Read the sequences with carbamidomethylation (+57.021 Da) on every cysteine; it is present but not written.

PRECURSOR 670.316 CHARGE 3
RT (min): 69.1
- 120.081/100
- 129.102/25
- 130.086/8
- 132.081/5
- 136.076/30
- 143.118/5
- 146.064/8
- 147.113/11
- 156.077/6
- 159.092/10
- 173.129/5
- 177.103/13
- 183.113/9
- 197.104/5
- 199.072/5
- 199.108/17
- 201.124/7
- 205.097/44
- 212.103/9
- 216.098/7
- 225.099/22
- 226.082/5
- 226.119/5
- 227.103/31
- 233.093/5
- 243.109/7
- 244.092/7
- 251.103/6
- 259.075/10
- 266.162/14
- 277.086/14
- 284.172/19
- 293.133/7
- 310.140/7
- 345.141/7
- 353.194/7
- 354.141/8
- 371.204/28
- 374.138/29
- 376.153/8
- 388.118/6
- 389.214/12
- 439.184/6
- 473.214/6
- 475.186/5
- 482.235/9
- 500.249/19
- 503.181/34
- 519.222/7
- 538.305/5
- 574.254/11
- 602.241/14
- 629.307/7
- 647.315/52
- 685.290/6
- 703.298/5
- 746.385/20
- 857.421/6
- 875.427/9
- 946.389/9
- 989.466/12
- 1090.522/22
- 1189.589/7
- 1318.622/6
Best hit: FGLPEM[Oxidation]EVTNEVFESHK 99%
Mods: oxidation on M6
Cleavages seen: 12 of 16
Observed mass: 2007.926 Da
Order not shown by the fragments: F1-G2, L3-M6
What each peak is:
- 120.081/100 = immonium F
- 129.102/25 = y(1)-H2O
- 130.086/8 = y(1)-NH3
- 132.081/5 = none
- 136.076/30 = none
- 143.118/5 = none
- 146.064/8 = none
- 147.113/11 = y(1)
- 156.077/6 = none
- 159.092/10 = none
- 173.129/5 = internal-VT-CO
- 177.103/13 = a(2)
- 183.113/9 = internal-VT-H2O
- 197.104/5 = internal-SH-CO
- 199.072/5 = none
- 199.108/17 = internal-PE-CO
- 201.124/7 = internal-VT
- 205.097/44 = b(2)
- 212.103/9 = none
- 216.098/7 = internal-TN
- 225.099/22 = internal-SH
- 226.082/5 = internal-NE-H2O
- 226.119/5 = none
- 227.103/31 = internal-PE
- 233.093/5 = none
- 243.109/7 = none
- 244.092/7 = internal-NE
- 251.103/6 = none
- 259.075/10 = internal-EM[Oxidation]-H2O
- 266.162/14 = y(2)-H2O
- 277.086/14 = internal-EM[Oxidation]
- 284.172/19 = y(2)
- 293.133/7 = none
- 310.140/7 = none
- 345.141/7 = internal-TNE
- 353.194/7 = y(3)-H2O
- 354.141/8 = internal-ESH
- 371.204/28 = y(3)
- 374.138/29 = internal-PEM[Oxidation]
- 376.153/8 = internal-M[Oxidation]EV
- 388.118/6 = none
- 389.214/12 = none
- 439.184/6 = none
- 473.214/6 = none
- 475.186/5 = none
- 482.235/9 = y(4)-H2O
- 500.249/19 = y(4)
- 503.181/34 = internal-PEM[Oxidation]E
- 519.222/7 = none
- 538.305/5 = none
- 574.254/11 = none
- 602.241/14 = none
- 629.307/7 = y(5)-H2O
- 647.315/52 = y(5)
- 685.290/6 = none
- 703.298/5 = internal-PEM[Oxidation]EVT
- 746.385/20 = y(6)
- 857.421/6 = y(7)-H2O
- 875.427/9 = y(7)
- 946.389/9 = none
- 989.466/12 = y(8)
- 1090.522/22 = y(9)
- 1189.589/7 = y(10)
- 1318.622/6 = y(11)

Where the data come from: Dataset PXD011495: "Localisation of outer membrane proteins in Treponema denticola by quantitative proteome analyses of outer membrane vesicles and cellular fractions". Sample from Treponema denticola ATCC 35405. Experimental condition: strain: ATCC 35405. The proteins had been digested by trypsin. Peptides were fragmented with HCD and the spectra were recorded on Q Exactive.